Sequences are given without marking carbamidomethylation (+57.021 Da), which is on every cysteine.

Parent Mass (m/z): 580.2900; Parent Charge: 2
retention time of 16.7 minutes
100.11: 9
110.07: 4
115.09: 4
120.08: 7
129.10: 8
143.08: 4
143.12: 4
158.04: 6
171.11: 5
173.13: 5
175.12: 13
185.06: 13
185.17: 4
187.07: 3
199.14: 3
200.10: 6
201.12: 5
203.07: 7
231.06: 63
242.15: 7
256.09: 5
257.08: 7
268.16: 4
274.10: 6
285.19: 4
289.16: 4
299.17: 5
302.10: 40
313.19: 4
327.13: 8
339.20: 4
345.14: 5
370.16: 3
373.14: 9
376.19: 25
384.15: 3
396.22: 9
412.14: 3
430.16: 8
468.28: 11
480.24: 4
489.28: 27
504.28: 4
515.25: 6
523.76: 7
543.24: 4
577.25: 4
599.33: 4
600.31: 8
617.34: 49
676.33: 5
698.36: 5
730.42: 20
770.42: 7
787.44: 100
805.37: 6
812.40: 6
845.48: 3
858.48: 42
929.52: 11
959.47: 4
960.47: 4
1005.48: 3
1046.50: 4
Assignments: y1+ +R = 175.12; y2+ +N = 289.16; y3+ +S = 376.19; y4+ +I = 489.28; y5+ +Q = 617.34; y6+ +L = 730.42; y7+ +G = 787.44; y8+ +A = 858.48; y9+ +A = 929.52; b2+ +DD = 231.06; b3+ +A = 302.10; b4+ +A = 373.14; b5+ +G = 430.16; b6+ +L = 543.24; y5-H2O+ = 599.33; y5-NH3+ = 600.31; y7-NH3+ = 770.42; b5-H2O+ = 412.14; a2+ = 203.07; a3+ = 274.10; a4+ = 345.14; a6+ = 515.25; int(AA-CO) = 115.09; int(AA) = 143.08; int(GL-CO) = 143.12; int(GL) = 171.11; int(IS-CO) = 173.13; int(DA) = 187.07; int(AAG) = 200.10; int(IS) = 201.12; int(LQ) = 242.15; int(GLQ) = 299.17; int(AAGL) = 313.19
First choice: DDAAGLQISNR (near certain, 99%)
Modifications: none
Molecular formula: C46H78N16O19
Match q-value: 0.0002
Precursor neutral mass: 1158.565 Da
Order taken from the database: none

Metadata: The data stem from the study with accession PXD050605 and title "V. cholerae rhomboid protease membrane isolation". Organism: Vibrio cholerae O1 biovar El Tor str. N16961. The sample: strain: N16961; material: membrane fraction; fraction: gel band 10. For digestion, trypsin was used. Acquisition was done on Orbitrap Fusion Lumos.